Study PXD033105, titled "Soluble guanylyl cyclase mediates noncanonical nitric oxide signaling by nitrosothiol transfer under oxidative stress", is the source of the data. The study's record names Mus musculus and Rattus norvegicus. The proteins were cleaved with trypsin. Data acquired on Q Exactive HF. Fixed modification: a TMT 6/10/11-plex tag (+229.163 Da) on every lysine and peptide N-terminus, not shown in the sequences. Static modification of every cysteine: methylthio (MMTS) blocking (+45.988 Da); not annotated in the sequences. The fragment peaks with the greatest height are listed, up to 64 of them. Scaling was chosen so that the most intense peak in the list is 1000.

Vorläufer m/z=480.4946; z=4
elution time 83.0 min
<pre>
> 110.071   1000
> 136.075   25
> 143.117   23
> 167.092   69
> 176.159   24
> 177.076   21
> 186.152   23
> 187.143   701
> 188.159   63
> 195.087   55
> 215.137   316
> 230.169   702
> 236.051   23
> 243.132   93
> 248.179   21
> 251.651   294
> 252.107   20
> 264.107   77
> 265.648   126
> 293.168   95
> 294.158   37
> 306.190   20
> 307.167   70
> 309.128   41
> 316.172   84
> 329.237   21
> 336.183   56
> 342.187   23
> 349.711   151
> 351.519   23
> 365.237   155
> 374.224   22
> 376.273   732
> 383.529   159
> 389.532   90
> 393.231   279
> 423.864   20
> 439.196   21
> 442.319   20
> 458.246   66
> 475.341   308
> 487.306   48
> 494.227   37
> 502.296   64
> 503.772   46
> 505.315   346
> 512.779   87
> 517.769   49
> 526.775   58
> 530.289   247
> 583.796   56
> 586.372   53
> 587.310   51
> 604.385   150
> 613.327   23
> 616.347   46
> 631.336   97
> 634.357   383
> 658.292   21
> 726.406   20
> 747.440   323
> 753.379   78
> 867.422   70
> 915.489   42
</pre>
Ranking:
1. YHTINGHNCEVK (99%)
PTMs: only the fixed ones
Molecular formula: C77[13C]8H133N21[15N]2O23S2
Precursor error: -5.3 ppm
Intensity explained: 69%
Backbone bonds with an ion: 9 of 11
Observed mass: 1917.949 Da
Annotated peaks:
110.07	immonium H
136.08	immonium Y
167.09	internal GH-CO
187.14	internal TI-CO
195.09	internal GH
215.14	internal TI
230.17	whole tag
252.11	internal HN
265.65	b2^2
307.17	b3-H2O^2
309.13	internal NGH
316.17	b3^2
351.52	b7^3
365.24	a1
376.27	y1
389.53	b8^3
393.23	b1
439.20	b9^3
458.25	b6^2
475.34	y2
494.23	y6-NH3^2
502.30	a2
517.77	b7-H2O^2
526.78	b7^2
530.29	b2
583.80	b8^2
586.37	y3-H2O
604.39	y3
613.33	b3-H2O
631.34	b3
658.29	b9^2
726.41	b4-H2O
753.38	y4
867.42	y5
915.49	b6